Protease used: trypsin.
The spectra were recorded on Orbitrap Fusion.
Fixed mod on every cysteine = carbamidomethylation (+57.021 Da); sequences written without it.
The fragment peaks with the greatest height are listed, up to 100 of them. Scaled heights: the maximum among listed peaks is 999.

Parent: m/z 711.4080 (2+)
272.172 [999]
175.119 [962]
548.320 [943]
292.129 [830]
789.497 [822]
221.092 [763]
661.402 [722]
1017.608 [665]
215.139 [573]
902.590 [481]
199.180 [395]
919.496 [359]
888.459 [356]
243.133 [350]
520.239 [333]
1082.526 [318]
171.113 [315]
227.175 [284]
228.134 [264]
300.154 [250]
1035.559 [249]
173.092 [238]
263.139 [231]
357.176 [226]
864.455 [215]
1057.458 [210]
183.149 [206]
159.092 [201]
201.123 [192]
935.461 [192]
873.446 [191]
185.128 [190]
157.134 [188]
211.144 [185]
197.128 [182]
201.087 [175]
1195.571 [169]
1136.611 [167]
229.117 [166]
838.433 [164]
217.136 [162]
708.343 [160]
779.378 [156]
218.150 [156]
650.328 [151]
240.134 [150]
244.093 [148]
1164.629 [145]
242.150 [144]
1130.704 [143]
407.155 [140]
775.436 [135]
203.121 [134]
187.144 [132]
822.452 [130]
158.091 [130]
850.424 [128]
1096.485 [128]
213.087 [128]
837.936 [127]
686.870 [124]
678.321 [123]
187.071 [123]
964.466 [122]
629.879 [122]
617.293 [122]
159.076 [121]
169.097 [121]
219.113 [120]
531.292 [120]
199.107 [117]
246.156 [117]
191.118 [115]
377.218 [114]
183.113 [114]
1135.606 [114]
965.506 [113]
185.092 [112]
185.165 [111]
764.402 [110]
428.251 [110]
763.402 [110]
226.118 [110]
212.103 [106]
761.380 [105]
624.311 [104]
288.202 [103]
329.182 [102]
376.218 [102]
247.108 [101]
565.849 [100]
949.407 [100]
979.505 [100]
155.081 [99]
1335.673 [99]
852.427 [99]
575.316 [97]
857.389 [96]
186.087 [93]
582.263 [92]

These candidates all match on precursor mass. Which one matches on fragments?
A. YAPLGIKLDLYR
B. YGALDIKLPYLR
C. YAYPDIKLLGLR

B

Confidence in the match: high, 99%
Peak identities:
- y1, 175.12
- y2, 288.20
- y4, 548.32
- y5, 661.40
- y6, 789.50
- y7, 902.59
- y8, 1017.61
- y9^2, 565.85
- y11^2, 629.88
- b2, 221.09
- b3, 292.13
- b5, 520.24
- y1-NH3, 158.09
- y4-NH3, 531.29
- internal GAL, 242.15
- internal ALD, 300.15
- internal GALD, 357.18
Another precursor seems to contribute: MLDRDPEAELNAAWFEAR (3+, m/z 712.01): y2 246.16, y5 708.34, y6 779.38, y7 850.42, y8 964.47, b9 1057.46